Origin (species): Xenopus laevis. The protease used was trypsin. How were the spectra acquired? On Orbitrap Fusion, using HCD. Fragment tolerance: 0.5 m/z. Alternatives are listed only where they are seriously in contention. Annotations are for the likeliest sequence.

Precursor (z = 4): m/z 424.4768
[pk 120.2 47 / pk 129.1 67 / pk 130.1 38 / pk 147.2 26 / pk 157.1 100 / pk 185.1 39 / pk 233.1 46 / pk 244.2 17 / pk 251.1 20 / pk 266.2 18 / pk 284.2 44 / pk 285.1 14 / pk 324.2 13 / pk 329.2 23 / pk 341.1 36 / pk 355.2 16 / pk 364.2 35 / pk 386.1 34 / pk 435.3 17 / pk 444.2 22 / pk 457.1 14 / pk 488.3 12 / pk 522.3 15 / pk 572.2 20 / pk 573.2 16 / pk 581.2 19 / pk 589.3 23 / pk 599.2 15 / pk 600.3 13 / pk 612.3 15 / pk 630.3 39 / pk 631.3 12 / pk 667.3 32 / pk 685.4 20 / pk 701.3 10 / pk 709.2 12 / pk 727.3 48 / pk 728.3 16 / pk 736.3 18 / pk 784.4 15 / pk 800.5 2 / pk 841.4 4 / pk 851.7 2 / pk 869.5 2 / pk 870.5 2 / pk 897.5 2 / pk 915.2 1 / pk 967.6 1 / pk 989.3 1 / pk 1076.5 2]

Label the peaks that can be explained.
  129.1 y1-H2O
  147.2 y1
  157.1 a2
  185.1 b2
  266.2 y2-H2O
  284.2 y2
  364.2 y7(2+)
  435.3 b8(2+)
  612.3 y6-H2O
  630.3 y6
  631.3 y6 M+1
  709.2 y7-H2O
  727.3 y7
  728.3 y7 M+1
  869.5 b8
  1076.5 y10

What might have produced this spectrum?
1. ALALLHSYVPGSSDHK | 99%

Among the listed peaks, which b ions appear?
b2 and b8.